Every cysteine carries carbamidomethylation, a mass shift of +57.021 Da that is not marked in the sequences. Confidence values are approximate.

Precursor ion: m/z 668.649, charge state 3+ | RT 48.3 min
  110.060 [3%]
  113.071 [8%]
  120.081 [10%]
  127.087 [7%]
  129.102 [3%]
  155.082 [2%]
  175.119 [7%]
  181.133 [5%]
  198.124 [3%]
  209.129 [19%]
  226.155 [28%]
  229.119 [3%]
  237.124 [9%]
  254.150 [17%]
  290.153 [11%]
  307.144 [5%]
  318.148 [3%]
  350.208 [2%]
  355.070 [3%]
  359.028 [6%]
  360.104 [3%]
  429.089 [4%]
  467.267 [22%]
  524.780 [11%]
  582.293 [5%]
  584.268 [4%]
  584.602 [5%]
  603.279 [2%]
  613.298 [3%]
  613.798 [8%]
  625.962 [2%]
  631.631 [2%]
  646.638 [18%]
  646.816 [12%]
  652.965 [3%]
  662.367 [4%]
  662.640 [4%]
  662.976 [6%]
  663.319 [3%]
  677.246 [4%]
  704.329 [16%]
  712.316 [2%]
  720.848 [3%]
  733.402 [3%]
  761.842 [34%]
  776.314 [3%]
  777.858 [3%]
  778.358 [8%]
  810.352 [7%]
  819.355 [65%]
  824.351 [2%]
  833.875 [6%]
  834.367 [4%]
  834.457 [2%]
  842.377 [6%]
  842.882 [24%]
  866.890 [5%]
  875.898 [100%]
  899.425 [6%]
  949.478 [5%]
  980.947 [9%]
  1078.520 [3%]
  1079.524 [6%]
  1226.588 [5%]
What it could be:
* [Delta:H(2)C(2)]-QVLDDDEDDGFRSTPLR (confidence 80%)
Fragment matches:
175.12: y1
467.27: y8^2
524.78: y9^2
582.29: y10^2
646.82: y11^2
704.33: y12^2
761.84: y13^2
819.36: y14^2
875.90: y15^2
584.27: y15^3
155.08: b1
254.15: b2
712.32: b6
810.35: b14^2
866.89: y15-H2O^2
237.12: b2-NH3
350.21: b3-NH3
127.09: a1
226.16: a2
662.64: precursor-H2O^3
662.98: precursor-NH3^3
229.12: internal LD
360.10: internal DDE
120.08: immonium F
584.60: y15^3 isotope

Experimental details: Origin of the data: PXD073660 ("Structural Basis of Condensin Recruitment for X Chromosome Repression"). The material is from Caenorhabditis elegans. Conditions of this sample: treatment: BS3 cross-linking; dose: 0.5 mM BS3; extract: in-gel trypsin digest of cross-linked bands. The peptides result from digestion with trypsin. MS used: Orbitrap Ascend.